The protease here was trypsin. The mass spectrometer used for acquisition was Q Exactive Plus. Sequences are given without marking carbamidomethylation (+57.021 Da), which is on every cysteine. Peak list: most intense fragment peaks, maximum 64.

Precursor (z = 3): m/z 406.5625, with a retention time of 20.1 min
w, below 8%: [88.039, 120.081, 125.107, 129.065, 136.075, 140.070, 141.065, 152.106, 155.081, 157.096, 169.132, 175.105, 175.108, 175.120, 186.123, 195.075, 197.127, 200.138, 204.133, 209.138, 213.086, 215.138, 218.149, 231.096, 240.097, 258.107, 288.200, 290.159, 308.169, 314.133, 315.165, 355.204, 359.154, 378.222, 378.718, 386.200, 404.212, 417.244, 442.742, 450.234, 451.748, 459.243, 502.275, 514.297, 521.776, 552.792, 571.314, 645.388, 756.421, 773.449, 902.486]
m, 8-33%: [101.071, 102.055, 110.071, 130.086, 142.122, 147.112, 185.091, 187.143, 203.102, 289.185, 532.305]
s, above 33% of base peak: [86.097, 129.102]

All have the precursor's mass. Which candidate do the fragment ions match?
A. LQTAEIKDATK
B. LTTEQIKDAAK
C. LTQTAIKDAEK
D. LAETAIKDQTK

LTTEQIKDAAK, choice B.

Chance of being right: 99%
Marked peaks:
86.097 → imm(L/I)
88.039 → imm(D)
101.071 → imm(Q)
102.055 → imm(E)
129.102 → y1-18
130.086 → y1-17
147.112 → y1
175.108 → internal TT-28
185.091 → internal TT-18
187.143 → a2
197.127 → b2-18
200.138 → y2-18
203.102 → internal TT
213.086 → internal TE-18
215.138 → b2
218.149 → y2
231.096 → internal TE
240.097 → internal EQ-18
258.107 → internal EQ
289.185 → y3
315.165 → internal KDA
359.154 → internal TEQ
378.222 → y7-18(2+)
378.718 → y7-17(2+)
386.200 → y4-18
404.212 → y4
442.742 → y8-18(2+)
451.748 → y8(2+)
502.275 → y9(2+)
514.297 → y5-18
532.305 → y5
552.792 → y10(2+)
645.388 → y6
756.421 → y7-17
773.449 → y7
902.486 → y8